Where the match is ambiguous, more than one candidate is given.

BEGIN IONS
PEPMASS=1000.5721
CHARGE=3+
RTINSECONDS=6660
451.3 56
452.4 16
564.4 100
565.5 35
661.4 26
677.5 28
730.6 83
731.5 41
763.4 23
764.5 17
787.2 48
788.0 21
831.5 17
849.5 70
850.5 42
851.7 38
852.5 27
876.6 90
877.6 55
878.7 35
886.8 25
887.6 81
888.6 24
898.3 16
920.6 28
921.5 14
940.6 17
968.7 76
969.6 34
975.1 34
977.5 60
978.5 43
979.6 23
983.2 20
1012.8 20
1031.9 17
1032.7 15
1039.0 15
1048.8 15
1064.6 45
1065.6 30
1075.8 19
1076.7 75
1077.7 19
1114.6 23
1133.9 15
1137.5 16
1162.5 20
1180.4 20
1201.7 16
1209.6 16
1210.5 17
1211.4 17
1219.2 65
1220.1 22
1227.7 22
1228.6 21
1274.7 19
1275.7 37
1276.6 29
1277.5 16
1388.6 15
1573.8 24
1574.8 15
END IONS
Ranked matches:
- (tmtpro)-IITMLPTSINAIEAYSGAN(deam)GILK(tmtpro) - very likely, 95%
Modified residues: a TMTpro tag on the N-terminus, deamidation on N19 and a TMTpro tag on K23
Calculated mass: 2998.6910 Da
Precursor error: +1.2 ppm
Explained intensity: 53%
Protein: 3-hydroxyisobutyrate dehydrogenase, mitochondrial (HIBADH, P31937)
Taxon: Homo sapiens
Measured neutral mass: 2998.694 Da
Interpreted peaks:
  451.3 y1 +K(tmtpro)
  564.4 y2 +L
  677.5 y3 +I
  849.5 y5 +N(deam)G
  920.6 y6 +A
  977.5 y7 +G
  1064.6 y8 +S
  1227.7 y9 +Y
  763.4 b4
  876.6 b5 +L
  1274.7 b9
  730.6 b11 2+ +NA
  787.2 b12 2+ +I
  968.7 b15 2+ +EAY
  1133.9 b19 2+
  1162.5 b20 2+ +G
  1275.7 b22 2+ +IL
  831.5 y5-H2O
  1209.6 b21-H2O 2+ or y9-H2O
  452.4 y1 isotope
  565.5 y2 isotope
  850.5 y5 isotope
  877.6 b5 isotope
  921.5 y6 isotope
  978.5 y7 isotope
  1065.6 y8 isotope
  1228.6 y9 isotope

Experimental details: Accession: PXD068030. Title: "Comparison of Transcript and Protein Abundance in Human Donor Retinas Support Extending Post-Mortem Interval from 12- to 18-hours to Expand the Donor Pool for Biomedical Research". The sample was taken from Homo sapiens. The sample: material: retina (macular punch inferior to fovea); mixed in multiplex: post-mortem interval 12 h and 18 h, 7 donors; fraction: high pH fraction 34% acetonitrile. The sample was digested using trypsin. Fragment spectra were generated by CID and measured on Orbitrap Eclipse. Low-resolution MS/MS; allow 0.5 m/z on fragment masses.